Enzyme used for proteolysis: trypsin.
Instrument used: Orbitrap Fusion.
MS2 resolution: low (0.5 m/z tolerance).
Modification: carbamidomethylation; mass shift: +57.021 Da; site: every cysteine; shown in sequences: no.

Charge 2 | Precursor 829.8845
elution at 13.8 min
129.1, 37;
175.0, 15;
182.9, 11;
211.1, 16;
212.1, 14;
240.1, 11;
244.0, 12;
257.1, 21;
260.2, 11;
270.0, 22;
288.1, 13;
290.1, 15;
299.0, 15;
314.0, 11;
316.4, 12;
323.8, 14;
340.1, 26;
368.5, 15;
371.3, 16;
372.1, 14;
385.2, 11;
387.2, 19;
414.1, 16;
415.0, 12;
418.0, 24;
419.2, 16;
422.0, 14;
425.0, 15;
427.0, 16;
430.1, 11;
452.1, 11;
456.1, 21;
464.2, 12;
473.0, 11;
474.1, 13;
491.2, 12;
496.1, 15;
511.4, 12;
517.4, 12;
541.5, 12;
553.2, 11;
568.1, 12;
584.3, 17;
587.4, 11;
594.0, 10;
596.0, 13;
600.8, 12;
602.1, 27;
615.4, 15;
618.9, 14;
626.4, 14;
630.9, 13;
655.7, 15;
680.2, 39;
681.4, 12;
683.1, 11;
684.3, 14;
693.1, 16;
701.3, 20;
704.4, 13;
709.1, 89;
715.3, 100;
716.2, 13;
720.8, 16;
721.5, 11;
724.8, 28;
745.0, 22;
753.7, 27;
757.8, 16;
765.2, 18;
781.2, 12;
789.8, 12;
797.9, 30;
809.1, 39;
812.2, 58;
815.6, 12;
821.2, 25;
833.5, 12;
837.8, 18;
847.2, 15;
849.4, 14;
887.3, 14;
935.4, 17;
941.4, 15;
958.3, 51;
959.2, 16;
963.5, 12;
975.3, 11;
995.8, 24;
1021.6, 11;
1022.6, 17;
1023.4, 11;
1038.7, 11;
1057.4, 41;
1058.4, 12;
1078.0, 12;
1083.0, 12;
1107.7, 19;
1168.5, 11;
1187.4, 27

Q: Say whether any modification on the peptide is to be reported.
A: No, nothing to report.

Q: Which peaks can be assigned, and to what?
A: y1 175.0, y2 290.1, y3 418.0, y6 715.3, y8 958.3, y9 1057.4, b3 288.1, b5 473.0, b6 602.1, y10-H2O 1168.5, b3-H2O 270.0, b5-NH3 456.1, b7-H2O 683.1, b8-NH3 812.2, y6 iso1 716.2, y8 iso1 959.2, y9 iso1 1058.4

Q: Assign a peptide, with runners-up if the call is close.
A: {"ASEANEVQDPTVQDR": "confident, 99%"}

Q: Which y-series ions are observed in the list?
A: y1, y2, y3, y6, y8 and y9.